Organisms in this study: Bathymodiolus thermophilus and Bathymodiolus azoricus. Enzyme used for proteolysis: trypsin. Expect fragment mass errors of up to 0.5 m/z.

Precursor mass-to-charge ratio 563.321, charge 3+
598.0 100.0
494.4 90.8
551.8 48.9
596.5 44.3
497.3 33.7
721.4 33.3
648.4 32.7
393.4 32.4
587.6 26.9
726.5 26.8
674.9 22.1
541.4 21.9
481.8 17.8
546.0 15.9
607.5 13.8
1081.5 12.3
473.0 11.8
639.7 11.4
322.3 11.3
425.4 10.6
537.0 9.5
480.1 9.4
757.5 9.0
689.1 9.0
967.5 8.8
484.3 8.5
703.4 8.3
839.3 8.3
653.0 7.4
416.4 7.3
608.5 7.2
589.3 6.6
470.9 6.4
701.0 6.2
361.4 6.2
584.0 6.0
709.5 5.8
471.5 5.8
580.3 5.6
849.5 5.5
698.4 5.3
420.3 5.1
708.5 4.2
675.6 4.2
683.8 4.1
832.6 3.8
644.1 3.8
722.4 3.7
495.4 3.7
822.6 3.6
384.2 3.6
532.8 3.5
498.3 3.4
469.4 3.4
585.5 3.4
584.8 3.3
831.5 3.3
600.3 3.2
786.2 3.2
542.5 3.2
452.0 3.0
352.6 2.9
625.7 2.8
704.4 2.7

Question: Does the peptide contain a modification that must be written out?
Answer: No modifications to list.

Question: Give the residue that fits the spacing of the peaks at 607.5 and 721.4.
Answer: The gap amounts to 113.9; the matching residue is asparagine (N) at residue mass 114.0.

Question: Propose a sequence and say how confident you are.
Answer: VGINLTQLQNLTAFR
ID confidence: almost certain

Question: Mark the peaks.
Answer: 322.3 [y2], 384.2 [b4], 393.4 [y3], 420.3 [b8++], 425.4 [y7++], 473.0 [y8-H2O++], 481.8 [y8++], 484.3 [b9++], 494.4 [y4], 495.4 [y4 iso1], 497.3 [b5], 498.3 [b5 iso1], 537.0 [y9-H2O++], 541.4 [b10++], 546.0 [y9++], 580.3 [b6-H2O], 587.6 [y10-H2O++], 596.5 [y10++], 598.0 [b11++], 607.5 [y5], 608.5 [y5 iso1], 639.7 [b12-H2O++], 648.4 [b12++], 653.0 [y11++], 674.9 [b13-H2O++], 703.4 [y6-H2O], 708.5 [b7-H2O], 721.4 [y6], 722.4 [y6 iso1], 726.5 [b7], 757.5 [b14++ or y13-H2O++], 839.3 [b8], 849.5 [y7], 967.5 [b9], 1081.5 [b10]

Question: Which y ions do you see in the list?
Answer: y2, y3, y4, y5, y6, y7, y8, y9, y10 and y11.

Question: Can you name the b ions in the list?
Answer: b4, b5, b7, b8, b9, b10, b11 and b12.

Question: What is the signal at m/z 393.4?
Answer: m/z 393.4 = y3; the last 3 residues (AFR), charge 1+.